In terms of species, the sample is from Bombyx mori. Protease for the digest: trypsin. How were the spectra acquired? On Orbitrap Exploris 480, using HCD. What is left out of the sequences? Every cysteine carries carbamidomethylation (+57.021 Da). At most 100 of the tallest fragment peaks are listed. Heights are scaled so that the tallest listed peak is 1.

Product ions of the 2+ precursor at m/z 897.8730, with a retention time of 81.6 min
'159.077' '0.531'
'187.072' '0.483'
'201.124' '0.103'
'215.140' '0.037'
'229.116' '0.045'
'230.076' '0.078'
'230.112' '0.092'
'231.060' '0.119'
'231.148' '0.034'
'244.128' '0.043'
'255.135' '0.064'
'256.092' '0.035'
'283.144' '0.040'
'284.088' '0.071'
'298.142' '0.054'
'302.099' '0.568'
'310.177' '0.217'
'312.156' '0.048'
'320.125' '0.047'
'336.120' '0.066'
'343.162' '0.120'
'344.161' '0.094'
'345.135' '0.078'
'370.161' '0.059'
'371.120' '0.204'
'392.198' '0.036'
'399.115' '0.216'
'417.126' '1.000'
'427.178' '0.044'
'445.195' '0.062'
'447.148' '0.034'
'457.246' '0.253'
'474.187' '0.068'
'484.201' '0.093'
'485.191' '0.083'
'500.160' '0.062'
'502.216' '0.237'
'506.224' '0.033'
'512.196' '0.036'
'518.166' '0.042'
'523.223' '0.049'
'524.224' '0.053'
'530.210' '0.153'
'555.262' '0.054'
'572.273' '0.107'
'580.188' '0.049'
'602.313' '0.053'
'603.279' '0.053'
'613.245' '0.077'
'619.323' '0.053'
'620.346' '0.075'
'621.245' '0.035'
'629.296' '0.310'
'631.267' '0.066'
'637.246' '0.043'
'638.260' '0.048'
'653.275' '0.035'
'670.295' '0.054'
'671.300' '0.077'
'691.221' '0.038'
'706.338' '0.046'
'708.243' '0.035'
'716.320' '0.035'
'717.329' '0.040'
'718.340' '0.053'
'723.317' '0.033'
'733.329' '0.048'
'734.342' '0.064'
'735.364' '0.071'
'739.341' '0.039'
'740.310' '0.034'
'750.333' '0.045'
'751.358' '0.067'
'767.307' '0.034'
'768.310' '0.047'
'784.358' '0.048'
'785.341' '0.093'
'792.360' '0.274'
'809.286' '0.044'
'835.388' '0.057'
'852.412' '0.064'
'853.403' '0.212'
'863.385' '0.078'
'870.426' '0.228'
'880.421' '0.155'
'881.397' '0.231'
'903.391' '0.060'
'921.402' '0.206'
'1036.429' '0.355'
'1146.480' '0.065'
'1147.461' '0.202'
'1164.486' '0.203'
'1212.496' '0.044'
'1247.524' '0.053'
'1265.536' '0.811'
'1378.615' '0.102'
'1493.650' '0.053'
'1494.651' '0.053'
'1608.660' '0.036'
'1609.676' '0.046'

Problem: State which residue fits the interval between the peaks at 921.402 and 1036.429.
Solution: The interval measures 115.027 and matches aspartate (D), residue mass 115.027.

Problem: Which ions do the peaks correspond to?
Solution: 159.077 a2; 187.072 b2; 215.140 internal IT; 230.112 internal TQ; 231.060 internal DD; 284.088 b3-H2O; 302.099 b3; 310.177 y2; 320.125 internal GDF; 336.120 internal YGD; 399.115 b4-H2O; 417.126 b4; 445.195 internal DDIT; 457.246 y3; 474.187 internal TQDE; 502.216 a5; 512.196 b5-H2O; 530.210 b5; 572.273 y4; 613.245 b6-H2O; 629.296 y5; 792.360 y6; 903.391 y7-H2O; 921.402 y7; 1036.429 y8; 1146.480 y9-H2O; 1147.461 y9-NH3; 1164.486 y9; 1247.524 y10-H2O; 1265.536 y10; 1378.615 y11; 1493.650 y12; 1494.651 y12 isotope; 1608.660 y13; 1609.676 y13 isotope

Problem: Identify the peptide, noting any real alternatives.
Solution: N(+0.98)ADDITQDEYGDFYK (confidence 98%)

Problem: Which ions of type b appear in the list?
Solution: b2, b3, b4 and b5.

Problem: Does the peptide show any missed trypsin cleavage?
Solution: None were missed.